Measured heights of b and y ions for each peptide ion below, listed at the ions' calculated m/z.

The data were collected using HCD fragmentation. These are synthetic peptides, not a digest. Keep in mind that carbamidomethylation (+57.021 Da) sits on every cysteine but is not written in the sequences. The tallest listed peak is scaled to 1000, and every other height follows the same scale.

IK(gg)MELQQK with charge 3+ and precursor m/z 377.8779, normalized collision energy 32
  776.397: 380 (y6)
  645.357: 460 (y5)
  616.312: 150 (b4)
  516.314: 540 (y4)
  487.270: 210 (b3)
  403.230: 200 (y3)
  356.229: 260 (b2)
  275.171: 460 (y2)
  147.113: 1000 (y1)

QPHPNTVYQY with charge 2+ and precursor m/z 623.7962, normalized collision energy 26
  1065.511: 170 (b9)
  1021.474: 20 (y8)
  937.453: 590 (b8)
  884.415: 10 (y7)
  774.389: 1000 (b7)
  675.321: 160 (b6)
  574.273: 20 (b5)
  533.259: 110 (b9^2)
  511.241: 20 (y8^2)
  473.203: 180 (y3)
  469.230: 160 (b8^2)
  460.230: 70 (b4)
  387.698: 170 (b7^2)
  363.178: 90 (b3)
  338.164: 70 (b6^2)
  310.140: 400 (y2)
  226.119: 10 (b2)
  182.081: 450 (y1)

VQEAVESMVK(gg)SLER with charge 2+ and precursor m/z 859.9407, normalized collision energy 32
  1491.747: 440 (y12)
  1362.705: 380 (y11)
  1291.667: 480 (y10)
  1192.599: 1000 (y9)
  1063.556: 610 (y8)
  976.524: 200 (y7)
  845.484: 240 (y6)
  746.416: 230 (y5)
  527.282: 30 (b5)
  504.278: 200 (y4)
  428.214: 220 (b4)
  417.246: 60 (y3)
  357.177: 240 (b3)
  304.162: 40 (y2)
  228.134: 410 (b2)
  175.119: 100 (y1)

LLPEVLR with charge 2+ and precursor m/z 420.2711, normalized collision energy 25
  613.367: 610 (y5)
  516.314: 70 (y4)
  387.271: 70 (y3)
  363.729: 10 (y6^2)
  307.187: 1000 (y5^2)
  227.175: 100 (b2)
  175.119: 10 (y1)